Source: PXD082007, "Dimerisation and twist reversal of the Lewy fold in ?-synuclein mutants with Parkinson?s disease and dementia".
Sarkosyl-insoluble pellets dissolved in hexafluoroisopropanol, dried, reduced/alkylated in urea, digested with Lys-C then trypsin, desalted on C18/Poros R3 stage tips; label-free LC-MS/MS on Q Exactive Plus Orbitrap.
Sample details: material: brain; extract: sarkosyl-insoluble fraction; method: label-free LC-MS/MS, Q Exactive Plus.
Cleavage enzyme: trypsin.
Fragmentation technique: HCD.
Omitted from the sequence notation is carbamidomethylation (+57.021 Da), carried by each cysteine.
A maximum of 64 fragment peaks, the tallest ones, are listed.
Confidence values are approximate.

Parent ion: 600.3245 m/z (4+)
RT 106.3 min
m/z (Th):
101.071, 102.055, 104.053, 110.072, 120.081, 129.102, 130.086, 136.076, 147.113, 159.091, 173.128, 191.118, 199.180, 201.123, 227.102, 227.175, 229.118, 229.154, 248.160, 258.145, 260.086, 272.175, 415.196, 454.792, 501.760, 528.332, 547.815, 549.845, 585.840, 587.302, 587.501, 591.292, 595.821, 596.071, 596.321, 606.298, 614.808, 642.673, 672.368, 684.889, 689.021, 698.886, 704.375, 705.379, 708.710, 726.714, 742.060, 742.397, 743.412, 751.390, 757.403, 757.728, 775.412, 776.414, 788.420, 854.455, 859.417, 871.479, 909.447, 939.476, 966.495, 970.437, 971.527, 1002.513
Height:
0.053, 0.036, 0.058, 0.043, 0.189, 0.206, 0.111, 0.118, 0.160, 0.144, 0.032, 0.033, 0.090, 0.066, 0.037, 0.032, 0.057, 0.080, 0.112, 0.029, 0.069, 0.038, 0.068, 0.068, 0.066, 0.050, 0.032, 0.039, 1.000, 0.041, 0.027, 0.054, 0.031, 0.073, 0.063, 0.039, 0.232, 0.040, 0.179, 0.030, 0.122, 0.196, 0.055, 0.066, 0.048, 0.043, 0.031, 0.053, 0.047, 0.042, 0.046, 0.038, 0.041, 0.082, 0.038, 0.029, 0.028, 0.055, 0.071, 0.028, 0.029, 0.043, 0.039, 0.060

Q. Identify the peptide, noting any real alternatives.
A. ARRILAGLGFDPEMQNRPTQK 99%

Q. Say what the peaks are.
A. 585.840 is b11++, 614.808 is y10++, 129.102 is y1-H2O+, 698.886 is b13++, 120.081 is immonium F, 147.113 is y1+, 130.086 is y1-NH3+, 199.180 is internal-IL-CO, 776.414 is y20+++, 596.071 is precursor-NH3++++, 454.792 is b9++, 501.760 is y8++, 596.321 is precursor-NH3++++ isotope, 1002.513 is y8+, 104.053 is immonium M, 871.479 is y7+, 101.071 is immonium Q, 528.332 is b10++, 708.710 is b19+++, 743.412 is y6+, 751.390 is b20+++, 642.673 is b17+++, 606.298 is y10-NH3++, 227.102 is internal-PE, 102.055 is immonium E, 227.175 is internal-IL, 595.821 is precursor-H2O++++, 258.145 is y2-NH3+, 859.417 is y15++

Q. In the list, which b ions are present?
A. b9, b10, b11, b13, b17, b19 and b20.

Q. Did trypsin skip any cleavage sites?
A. The missed-cleavage count is 2, with no cut after R2 and R3.

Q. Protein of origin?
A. ATP-binding cassette sub-family F member 1 (ABCF1, Q8NE71), residues 431 to 451.

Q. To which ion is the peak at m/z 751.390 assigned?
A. For m/z 751.390, the assignment is b20+++: the first 20 residues (ARRILAGLGFDPEMQNRPTQ), charge 3+.